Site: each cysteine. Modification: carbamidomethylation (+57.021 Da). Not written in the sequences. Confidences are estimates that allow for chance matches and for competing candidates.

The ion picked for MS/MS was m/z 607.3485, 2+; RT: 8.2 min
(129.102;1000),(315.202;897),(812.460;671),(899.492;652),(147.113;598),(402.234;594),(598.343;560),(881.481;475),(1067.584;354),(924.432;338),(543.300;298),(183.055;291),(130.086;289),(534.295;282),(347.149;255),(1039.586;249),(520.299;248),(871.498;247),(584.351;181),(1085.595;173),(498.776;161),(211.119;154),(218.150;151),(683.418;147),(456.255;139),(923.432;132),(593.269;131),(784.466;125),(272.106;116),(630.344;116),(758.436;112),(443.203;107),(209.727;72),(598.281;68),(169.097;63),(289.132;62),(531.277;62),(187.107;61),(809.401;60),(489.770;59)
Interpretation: ARVEKVESPAK, near certain
Modified residues: none
Molecular formula: C52H92N16O17
Error: -0.2 ppm
Cleavages seen: 7 of 10
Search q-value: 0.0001
Protein match: Staphylococcal nuclease domain-containing protein 1 (SND1, Q7KZF4)
Residues: 748-758
Precursor neutral mass: 1212.682 Da
Assignments: 129.102 [y1-H2O]; 130.086 [y1-NH3]; 147.113 [y1]; 169.097 [internal PA]; 211.119 [b2-NH3]; 218.150 [y2]; 315.202 [y3]; 402.234 [y4]; 456.255 [b4]; 489.770 [b9-H2O++]; 498.776 [b9++]; 531.277 [y5]; 534.295 [b10++]; 584.351 [b5]; 598.343 [prec-H2O++]; 630.344 [y6]; 683.418 [b6]; 758.436 [y7]; 784.466 [a7]; 812.460 [b7]; 871.498 [a8]; 881.481 [b8-H2O]; 899.492 [b8]; 1039.586 [a10]; 1067.584 [b10]

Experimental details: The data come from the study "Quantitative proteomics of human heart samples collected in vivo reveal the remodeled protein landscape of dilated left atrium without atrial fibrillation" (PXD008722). The analysed material came from Homo sapiens. Recorded for this sample: material: right atrium biopsy; clinical group: mitral valve regurgitation; fraction: 12. The proteins were cleaved with trypsin. Instrument: Q Exactive; fragmentation: HCD.